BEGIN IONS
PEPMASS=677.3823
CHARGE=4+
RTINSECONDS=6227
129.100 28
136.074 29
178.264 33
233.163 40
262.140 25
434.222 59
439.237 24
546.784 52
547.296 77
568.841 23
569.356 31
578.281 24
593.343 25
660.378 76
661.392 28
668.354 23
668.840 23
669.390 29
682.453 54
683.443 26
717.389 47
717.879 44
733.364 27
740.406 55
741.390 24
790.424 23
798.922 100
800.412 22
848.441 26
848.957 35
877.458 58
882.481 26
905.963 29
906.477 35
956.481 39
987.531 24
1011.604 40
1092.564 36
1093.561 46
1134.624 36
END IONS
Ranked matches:
#1 EKVIVILTDVYGNKFNNVLLTADK: 0.85
Modifications: none | Calculated monoisotopic mass: 2705.5004 Da | Precursor mass error: -0.1 ppm | Share of listed intensity explained: 49% | Neutral mass: 2705.500 Da | Order not shown by the fragments: E1-V5, G12-K14, N16-V18, T21-A22, D23-K24
Peaks accounted for: 262.14 [y2+], 434.22 [y4+], 547.30 [y5+], 660.38 [y6+], 987.53 [y9+], 1134.62 [y10+], 717.39 [y13++], 798.92 [y14++], 848.44 [y15++], 905.96 [y16++], 956.48 [y17++], 569.36 [b5+], 682.45 [b6+], 1011.60 [b9+], 129.10 [y1-H2O+], 790.42 [y14-NH3++], 136.07 [Y immonium]

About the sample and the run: Sample conditions: organism: Saccharomyces cerevisiae. Digestion protease: trypsin. Fragmentation used: HCD.